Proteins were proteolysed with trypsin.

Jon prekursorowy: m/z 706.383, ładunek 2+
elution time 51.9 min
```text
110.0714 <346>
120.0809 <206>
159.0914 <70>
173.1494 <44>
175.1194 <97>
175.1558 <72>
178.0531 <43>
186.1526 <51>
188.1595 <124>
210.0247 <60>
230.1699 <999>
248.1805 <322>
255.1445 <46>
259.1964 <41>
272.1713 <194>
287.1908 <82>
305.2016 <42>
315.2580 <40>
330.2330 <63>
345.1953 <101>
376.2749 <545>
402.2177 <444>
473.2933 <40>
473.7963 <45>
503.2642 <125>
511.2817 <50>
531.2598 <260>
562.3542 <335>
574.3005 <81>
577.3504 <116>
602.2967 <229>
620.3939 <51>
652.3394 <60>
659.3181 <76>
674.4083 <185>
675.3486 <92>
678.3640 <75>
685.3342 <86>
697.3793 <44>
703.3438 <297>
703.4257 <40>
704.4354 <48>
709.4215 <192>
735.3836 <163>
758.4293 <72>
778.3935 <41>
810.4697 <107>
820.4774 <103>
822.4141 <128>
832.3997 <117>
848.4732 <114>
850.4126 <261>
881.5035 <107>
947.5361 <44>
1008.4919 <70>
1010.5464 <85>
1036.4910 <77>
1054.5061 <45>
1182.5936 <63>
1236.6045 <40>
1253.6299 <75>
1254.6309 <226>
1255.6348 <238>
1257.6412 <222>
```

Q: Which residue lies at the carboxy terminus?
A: It is lysine (K).

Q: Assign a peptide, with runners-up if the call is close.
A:
#1 (tmt)-GDEATFWK(tmt) (prob. 99%)

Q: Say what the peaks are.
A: 376.2749 [y1] | 562.3542 [y2] | 709.4215 [y3] | 810.4697 [y4] | 881.5035 [y5] | 1010.5464 [y6] | 287.1908 [b1] | 402.2177 [b2] | 531.2598 [b3] | 602.2967 [b4] | 703.3438 [b5] | 850.4126 [b6] | 1036.4910 [b7] | 685.3342 [b5-H2O] | 832.3997 [b6-H2O] | 259.1964 [a1] | 503.2642 [a3] | 574.3005 [a4] | 675.3486 [a5] | 822.4141 [a6] | 1008.4919 [a7] | 697.3793 [parent-H2O(2+)] | 120.0809 [F immonium] | 159.0914 [W immonium] | 230.1699 [cleaved tag]

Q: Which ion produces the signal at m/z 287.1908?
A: mz=287.1908; ion=b1; description=the first residue (G), charge 1+

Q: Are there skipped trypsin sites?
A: Count: 0.